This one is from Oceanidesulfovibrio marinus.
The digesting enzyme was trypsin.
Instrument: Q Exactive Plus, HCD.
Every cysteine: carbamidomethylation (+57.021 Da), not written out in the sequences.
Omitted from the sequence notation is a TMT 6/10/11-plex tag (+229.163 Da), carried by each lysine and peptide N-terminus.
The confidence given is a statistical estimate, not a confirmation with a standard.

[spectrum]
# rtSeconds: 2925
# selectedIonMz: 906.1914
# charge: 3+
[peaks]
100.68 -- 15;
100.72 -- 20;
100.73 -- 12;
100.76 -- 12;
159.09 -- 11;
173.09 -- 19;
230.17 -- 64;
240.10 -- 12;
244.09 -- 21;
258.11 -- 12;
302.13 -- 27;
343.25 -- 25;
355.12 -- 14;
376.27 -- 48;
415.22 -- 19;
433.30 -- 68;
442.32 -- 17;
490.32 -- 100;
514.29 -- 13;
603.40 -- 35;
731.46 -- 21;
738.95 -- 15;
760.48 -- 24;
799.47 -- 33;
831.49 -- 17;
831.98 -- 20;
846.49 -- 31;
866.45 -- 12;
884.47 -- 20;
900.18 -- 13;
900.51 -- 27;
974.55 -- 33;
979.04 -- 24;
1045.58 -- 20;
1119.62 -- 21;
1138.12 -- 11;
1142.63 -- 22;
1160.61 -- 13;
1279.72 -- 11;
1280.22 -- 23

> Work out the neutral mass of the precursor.
Taking the proton mass 1.00728 off the m/z and then multiplying by 3 gives 2715.552 Da.

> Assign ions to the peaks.
230.17 is tag ion; 343.25 is b1; 376.27 is y1; 433.30 is y2; 442.32 is b2; 738.95 is y9^2; 760.48 is y5; 799.47 is b11^2; 831.98 is y11^2; 900.18 is parent-H2O^3; 900.51 is parent-NH3^3; 979.04 is b14^2; 1045.58 is y15^2; 1119.62 is y8; 1138.12 is y17^2; 1142.63 is b17^2

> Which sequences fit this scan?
{"LVNAALENGEKPFDIVN(+0.98)GK": "very high, 98%"}